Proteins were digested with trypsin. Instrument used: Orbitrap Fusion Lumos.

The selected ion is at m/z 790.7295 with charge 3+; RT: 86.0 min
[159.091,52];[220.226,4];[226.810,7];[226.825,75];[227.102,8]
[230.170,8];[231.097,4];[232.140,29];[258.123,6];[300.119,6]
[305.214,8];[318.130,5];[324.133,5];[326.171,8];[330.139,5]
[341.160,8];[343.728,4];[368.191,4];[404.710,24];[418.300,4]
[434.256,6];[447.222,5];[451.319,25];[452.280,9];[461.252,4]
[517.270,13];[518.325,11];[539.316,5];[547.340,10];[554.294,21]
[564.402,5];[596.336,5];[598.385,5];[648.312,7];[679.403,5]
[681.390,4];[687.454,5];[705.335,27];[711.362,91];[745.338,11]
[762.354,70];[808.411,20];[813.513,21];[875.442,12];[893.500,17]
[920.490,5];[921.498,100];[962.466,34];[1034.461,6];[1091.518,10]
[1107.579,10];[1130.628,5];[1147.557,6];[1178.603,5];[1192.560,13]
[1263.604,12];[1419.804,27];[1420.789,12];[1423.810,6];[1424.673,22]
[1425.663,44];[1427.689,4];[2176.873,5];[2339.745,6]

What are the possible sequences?
[TMTpro]-FSGDPIWATESIGGMGLDGR, almost certain, 99%

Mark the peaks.
  921.498 b6
  711.362 b4
  762.354 y8
  159.091 imm(W)
  962.466 y10
  232.140 y2
  705.335 y7
  808.411 b5
  893.500 a6
  1192.560 y12
  517.270 y5
  875.442 y9
  1263.604 y13
  745.338 y8-NH3
  1091.518 y11
  1107.579 b7
  452.280 b1
  305.214 tag ion
  326.171 int DPI
  648.312 y6
  300.119 int TES-H2O
  258.123 int WA
  596.336 b3
  318.130 int TES
  1178.603 b8
  539.316 b2
  330.139 y3-NH3
  231.097 int TE

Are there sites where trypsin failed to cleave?
No.

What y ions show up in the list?
y2, y5, y6, y7, y8, y9, y10, y11, y12 and y13.

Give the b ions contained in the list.
b1, b2, b3, b4, b5, b6, b7 and b8.